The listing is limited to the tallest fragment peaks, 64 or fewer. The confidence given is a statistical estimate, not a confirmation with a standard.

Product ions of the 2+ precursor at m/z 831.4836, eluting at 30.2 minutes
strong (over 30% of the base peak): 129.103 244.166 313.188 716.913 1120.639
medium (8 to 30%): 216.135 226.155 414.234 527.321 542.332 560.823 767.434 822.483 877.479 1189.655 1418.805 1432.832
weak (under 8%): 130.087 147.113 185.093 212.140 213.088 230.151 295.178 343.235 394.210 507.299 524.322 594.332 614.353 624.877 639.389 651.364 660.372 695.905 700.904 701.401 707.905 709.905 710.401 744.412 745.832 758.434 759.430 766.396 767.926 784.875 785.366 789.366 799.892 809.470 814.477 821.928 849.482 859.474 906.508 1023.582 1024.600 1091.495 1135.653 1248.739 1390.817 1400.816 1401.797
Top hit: KTPSKPPAQLSPSVPK
Estimated probability: 99%
Elemental formula: C75H128N20O22; Calculated monoisotopic mass: 1660.9512 Da; Protein match: DNA repair protein XRCC1 (XRCC1, P18887); Organism: Homo sapiens; Neutral mass: 1660.953 Da; Residues whose order the peaks leave open: P3-S4, P7-L10, P12-S13
Identified fragments: 129.103: y1-H2O+, 130.087: y1-NH3+, 147.113: y1+, 185.093: internal-PS, 212.140: b2-H2O+, 216.135: internal-SK, 226.155: y2-H2O+, 230.151: b2+, 244.166: y2+, 295.178: internal-PSK-H2O, 313.188: internal-PSK, 343.235: y3+, 394.210: internal-PPAQ, 414.234: b4+, 524.322: b5-H2O+, 527.321: y5+, 542.332: b5+, 560.823: y11++, 614.353: y6+, 624.877: y12++, 639.389: b6+, 651.364: b13-H2O++, 660.372: b13++, 700.904: b14-H2O++, 701.401: b14-NH3++, 707.905: y14-H2O++, 709.905: b14++, 710.401: b14++ iso1, 716.913: y14++, 758.434: b15++, 767.434: y15++, 822.483: prec-H2O++, 1023.582: y10+, 1120.639: y11+, 1135.653: b11+, 1248.739: y12+, 1390.817: a14+, 1418.805: b14+, 1432.832: y14+

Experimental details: Sample: Homo sapiens. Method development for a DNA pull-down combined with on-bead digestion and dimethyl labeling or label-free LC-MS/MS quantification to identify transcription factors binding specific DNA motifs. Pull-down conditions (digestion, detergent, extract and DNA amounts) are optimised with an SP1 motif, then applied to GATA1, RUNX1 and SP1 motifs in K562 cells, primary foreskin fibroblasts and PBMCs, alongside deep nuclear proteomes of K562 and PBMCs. The sample: treatment: SP1 motif DNA; method: label-free; digestion: trypsin and LysC. Digestion protease: trypsin. For these spectra the fragmentation method was HCD.